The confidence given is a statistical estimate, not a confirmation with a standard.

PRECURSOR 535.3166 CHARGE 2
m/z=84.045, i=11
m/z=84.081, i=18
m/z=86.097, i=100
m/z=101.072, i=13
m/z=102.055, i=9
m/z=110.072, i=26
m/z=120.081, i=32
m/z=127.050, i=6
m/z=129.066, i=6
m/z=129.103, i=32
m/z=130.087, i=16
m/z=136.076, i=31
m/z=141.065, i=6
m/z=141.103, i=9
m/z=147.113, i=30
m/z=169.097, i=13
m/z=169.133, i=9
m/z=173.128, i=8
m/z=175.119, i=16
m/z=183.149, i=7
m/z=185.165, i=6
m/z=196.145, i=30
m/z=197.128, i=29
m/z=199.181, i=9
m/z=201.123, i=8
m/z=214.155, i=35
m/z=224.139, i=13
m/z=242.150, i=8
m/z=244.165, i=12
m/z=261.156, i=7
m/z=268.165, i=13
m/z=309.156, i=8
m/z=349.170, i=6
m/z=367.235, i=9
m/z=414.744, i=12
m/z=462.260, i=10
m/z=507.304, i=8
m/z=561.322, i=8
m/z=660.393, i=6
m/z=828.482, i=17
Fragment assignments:
m/z 147.113: y_1 +K
m/z 349.170: y_3 +SD
m/z 462.260: y_4 +L
m/z 561.322: y_5 +V
m/z 660.393: y_6 +V
m/z 828.482: y_8 +PA
m/z 414.744: y_8^2+
m/z 242.150: b_2 +QL
m/z 129.103: y_1-H2O
m/z 130.087: y_1-NH3
m/z 224.139: b_2-H2O
m/z 101.072: a_1
m/z 214.155: a_2
m/z 141.103: internal-PA-CO
m/z 169.097: internal-PA
m/z 173.128: internal-LS-CO
m/z 201.123: internal-LS
m/z 268.165: internal-PAV
m/z 367.235: internal-PAVV
m/z 84.045: Imm-Q-NH3
m/z 84.081: Imm-K-NH3
m/z 86.097: Imm-L/I
Best match: QLPAVVLSDK (99%)
Mods: none
Monoisotopic mass: 1068.6179 Da
Intensity explained: 61%
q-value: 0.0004
From protein: Helicase ATP-binding domain-containing protein (CELE_Y106G6D.5, A0A0K2WNK1)
Residues: 420-429
Protein's organism: Caenorhabditis elegans
Order not shown by the fragments: Q1-L2, P3-A4, S8-D9

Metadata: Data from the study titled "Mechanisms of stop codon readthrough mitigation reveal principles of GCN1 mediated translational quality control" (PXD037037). Organisms in this study: Caenorhabditis elegans and Homo sapiens. Protease used: trypsin. Spectra were acquired by HCD fragmentation; the instrument was Q Exactive HF.